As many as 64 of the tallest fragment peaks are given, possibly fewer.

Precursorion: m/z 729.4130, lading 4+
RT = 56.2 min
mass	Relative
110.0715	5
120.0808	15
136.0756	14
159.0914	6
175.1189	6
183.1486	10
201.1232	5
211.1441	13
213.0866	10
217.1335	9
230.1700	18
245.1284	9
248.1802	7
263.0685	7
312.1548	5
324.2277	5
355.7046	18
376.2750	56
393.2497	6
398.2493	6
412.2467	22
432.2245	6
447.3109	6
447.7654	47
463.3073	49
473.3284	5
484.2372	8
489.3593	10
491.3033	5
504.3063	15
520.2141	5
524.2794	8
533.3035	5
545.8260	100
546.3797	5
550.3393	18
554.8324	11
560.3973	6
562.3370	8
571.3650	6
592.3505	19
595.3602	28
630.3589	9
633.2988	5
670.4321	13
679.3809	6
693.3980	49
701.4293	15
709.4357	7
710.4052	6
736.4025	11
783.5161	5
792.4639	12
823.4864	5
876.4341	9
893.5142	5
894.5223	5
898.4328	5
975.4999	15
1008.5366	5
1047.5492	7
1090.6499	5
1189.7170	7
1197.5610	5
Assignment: (+229.16)-LTHEIALTVPLLSAAM(+15.99)DTVTESK(+229.16)
Conf.: confident, 99%
Competing matches: none
Modifications: a TMT 6/10/11-plex tag on the N-terminus, oxidation on M16 and a TMT 6/10/11-plex tag on K23 | Elemental formula: C123[13C]8H222N28[15N]2O41S | Monoisotopic mass: 2913.6139 Da | Precursor mass error: +3.1 ppm | Share of listed intensity explained: 64% | Cleavages seen: 13 of 22 | Source protein: Inosine-5'-monophosphate dehydrogenase (guaB, A0A6P1ZEJ9) | Precursor neutral mass: 2913.623 Da | Stretches of unproven order: L1-E4, V9-L11, L12-M16
Fragment assignments:
545.8260: b8-18^2
376.2750: y1
463.3073: y2
693.3980: y4
447.7654: b6^2
595.3602: b9-18^2
412.2467: b5^2
592.3505: y3
355.7046: b4^2
230.1700: tag ion
504.3063: b7^2
211.1441: internal PL
792.4639: y5
554.8324: b8^2
183.1486: internal PL-28
709.4357: b11^2
1189.7170: b9-18
263.0685: internal M(+15.99)D
710.4052: b4
1090.6499: b8-18
201.1232: internal TV
110.0715: imm. H
894.5223: b6
893.5142: y6
1008.5366: y7
823.4864: b5
324.2277: internal PLL

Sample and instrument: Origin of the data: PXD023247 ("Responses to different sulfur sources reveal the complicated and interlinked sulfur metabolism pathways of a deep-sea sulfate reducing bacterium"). This sample is of Oceanidesulfovibrio marinus origin. Experimental condition: run type: fraction series; strain: CS1; material: cells. Digestion protease: trypsin. Measured on Q Exactive Plus (HCD).